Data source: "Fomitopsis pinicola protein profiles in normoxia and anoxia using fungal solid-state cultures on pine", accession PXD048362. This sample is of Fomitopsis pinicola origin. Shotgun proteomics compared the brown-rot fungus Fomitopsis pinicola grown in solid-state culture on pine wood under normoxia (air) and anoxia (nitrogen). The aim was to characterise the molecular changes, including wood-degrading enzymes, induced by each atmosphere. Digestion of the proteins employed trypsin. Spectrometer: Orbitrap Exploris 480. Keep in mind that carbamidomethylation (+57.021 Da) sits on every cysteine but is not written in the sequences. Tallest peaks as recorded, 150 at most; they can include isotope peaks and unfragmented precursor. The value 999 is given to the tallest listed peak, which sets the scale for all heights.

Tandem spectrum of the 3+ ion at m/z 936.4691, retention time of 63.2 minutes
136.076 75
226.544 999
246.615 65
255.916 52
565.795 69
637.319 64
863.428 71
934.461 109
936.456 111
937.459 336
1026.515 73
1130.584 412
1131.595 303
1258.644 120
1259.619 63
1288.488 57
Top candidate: QVIASQDNAVYTTSAGAPVAEPYAVQ(+0.98)R (0.55)
What each peak is: 863.43 y7, 934.46 y8, 1130.58 y10, 565.80 y10^2, 1258.64 y12, 1026.52 b10, 136.08 imm. Y, 1131.60 y10 iso1